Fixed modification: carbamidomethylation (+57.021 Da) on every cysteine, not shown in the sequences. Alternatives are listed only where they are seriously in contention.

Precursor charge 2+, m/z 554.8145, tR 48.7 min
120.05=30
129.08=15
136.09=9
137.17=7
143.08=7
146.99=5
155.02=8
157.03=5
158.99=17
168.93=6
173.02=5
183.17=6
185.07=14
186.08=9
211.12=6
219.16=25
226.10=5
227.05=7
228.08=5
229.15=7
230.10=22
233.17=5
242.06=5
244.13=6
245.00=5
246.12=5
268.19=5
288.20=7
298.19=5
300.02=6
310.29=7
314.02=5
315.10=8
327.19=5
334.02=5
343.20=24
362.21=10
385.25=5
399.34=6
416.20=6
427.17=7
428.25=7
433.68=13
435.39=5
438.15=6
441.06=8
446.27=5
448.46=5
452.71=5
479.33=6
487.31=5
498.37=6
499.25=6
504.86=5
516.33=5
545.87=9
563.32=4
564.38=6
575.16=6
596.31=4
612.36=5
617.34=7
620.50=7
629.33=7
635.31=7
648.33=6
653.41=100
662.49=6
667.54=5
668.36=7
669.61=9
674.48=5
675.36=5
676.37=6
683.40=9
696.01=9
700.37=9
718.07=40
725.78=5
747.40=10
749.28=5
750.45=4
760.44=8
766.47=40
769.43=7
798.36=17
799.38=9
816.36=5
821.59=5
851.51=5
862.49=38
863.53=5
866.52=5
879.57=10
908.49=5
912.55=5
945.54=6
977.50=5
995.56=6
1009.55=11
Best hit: TGAIIPELER[Label:13C(6)15N(4)] (prob. 99%)
Modifications: a heavy SILAC label on R10
Theoretical neutral mass: 1107.6163 Da
Precursor mass error: -1.7 ppm
Bond coverage: 6 of 9
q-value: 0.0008
Protein: 5'-nucleotidase domain-containing protein 2 (NT5DC2, Q9H857)
Position in protein: 375-384
Observed mass: 1107.614 Da
Order not fixed by the main ion series: T1-G2, P6-E7, L8-E9
Marked peaks: 185.07 = y1 | 427.17 = y3 | 653.41 = y5 | 766.47 = y6 | 879.57 = y7 | 158.99 = b2 | 230.10 = b3 | 343.20 = b4 | 635.31 = y5-H2O | 862.49 = y7-NH3 | 545.87 = precursor-H2O(2+) | 863.53 = y7-NH3 13C

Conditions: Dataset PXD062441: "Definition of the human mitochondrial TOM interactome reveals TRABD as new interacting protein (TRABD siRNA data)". Taxonomy: Homo sapiens. Recorded for this sample: strain: HEK293 Flp-In T-REx; material: whole cell lysate; medium: SILAC DMEM high glucose with 10% dialyzed FBS; time: 72 h after siRNA transfection; silac mix: TRABD siRNA versus non-targeting siRNA. Proteins were subjected to digestion with trypsin. Mass spectrometer: Orbitrap Ascend. Fragmentation method: HCD. Fragment m/z values are accurate only to about 0.5.